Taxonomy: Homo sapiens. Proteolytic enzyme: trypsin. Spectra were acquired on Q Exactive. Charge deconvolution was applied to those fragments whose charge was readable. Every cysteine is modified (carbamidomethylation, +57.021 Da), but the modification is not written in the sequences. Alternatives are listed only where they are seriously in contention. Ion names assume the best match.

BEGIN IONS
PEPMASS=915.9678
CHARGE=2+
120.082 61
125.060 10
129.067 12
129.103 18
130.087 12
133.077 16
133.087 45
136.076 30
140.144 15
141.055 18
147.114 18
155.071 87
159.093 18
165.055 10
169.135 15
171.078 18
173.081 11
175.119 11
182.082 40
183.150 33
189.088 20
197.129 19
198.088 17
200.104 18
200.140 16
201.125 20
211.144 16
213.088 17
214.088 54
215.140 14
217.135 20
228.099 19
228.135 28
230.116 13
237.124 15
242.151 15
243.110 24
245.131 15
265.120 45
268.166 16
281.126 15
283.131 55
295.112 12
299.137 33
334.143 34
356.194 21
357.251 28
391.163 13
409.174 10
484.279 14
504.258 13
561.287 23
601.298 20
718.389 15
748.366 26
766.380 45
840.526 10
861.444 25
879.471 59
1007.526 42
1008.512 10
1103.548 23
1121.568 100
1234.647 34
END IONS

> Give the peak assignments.
182.082 -> y1+ | 283.131 -> y2+ | 245.131 -> b2+ | 766.380 -> b7+ | 879.471 -> b8+ | 1007.526 -> b9+ | 1121.568 -> b10+ | 1234.647 -> b11+ | 265.120 -> y2-H2O+ | 409.174 -> y4-H2O+ | 748.366 -> b7-H2O+ | 1103.548 -> b10-H2O+ | 217.135 -> a2+ | 228.135 -> internal VAG | 268.166 -> internal PLG | 356.194 -> internal IQN | 120.082 -> imm. F | 136.076 -> imm. Y

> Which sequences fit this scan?
FPLGSYTIQNIVAGSTY (0.99)

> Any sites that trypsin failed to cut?
The peptide contains none.

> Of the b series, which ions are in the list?
b2, b7, b8, b9, b10 and b11.